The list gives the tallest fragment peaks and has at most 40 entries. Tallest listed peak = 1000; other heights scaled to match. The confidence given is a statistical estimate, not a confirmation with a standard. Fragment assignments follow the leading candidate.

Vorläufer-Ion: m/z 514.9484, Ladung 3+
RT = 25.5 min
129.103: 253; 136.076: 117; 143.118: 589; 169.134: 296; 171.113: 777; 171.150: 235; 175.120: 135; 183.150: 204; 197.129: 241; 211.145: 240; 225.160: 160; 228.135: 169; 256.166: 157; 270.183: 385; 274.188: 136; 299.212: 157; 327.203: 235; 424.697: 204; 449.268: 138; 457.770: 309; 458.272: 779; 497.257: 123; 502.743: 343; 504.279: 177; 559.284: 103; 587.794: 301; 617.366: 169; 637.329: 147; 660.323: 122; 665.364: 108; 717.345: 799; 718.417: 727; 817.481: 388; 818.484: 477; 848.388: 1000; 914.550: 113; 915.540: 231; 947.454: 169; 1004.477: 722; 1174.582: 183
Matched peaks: 175.120 -> y(1) | 497.257 -> y(4) | 660.323 -> y(5) | 717.345 -> y(6) | 848.388 -> y(7) | 424.697 -> y(7)++ | 947.454 -> y(8) | 1004.477 -> y(9) | 502.743 -> y(9)++ | 559.284 -> y(10)++ | 1174.582 -> y(11) | 587.794 -> y(11)++ | 637.329 -> y(12)++ | 171.113 -> b(2) | 270.183 -> b(3) | 143.118 -> a(2) | 228.135 -> internal-GIG | 256.166 -> internal-VVG | 327.203 -> internal-AVVG | 136.076 -> Y immonium
Sequence: VAVVGIGVMGYNHAR [99%]
Formula: C68H111N21O18S
Calculated mass: 1541.8137 Da
Mass error: +6.3 ppm
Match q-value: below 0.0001
Protein's organism: Methanococcus maripaludis
Looks chimeric with: LPVTLTEVR [z=2] - 211.145 -> b(2) | 274.188 -> y(2) | 504.279 -> y(4) | 617.366 -> y(5) | 718.417 -> y(6) | 817.481 -> y(7)

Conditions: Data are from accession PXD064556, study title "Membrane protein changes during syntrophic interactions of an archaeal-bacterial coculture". The study covers Nitratidesulfovibrio vulgaris str. Hildenborough and Methanococcus maripaludis S2. Recorded for this sample: material: whole cells; medium: CCMA medium, anaerobic, 37 °C; time: stationary phase. Proteolysis: trypsin. Acquired on Orbitrap Exploris 480 with HCD.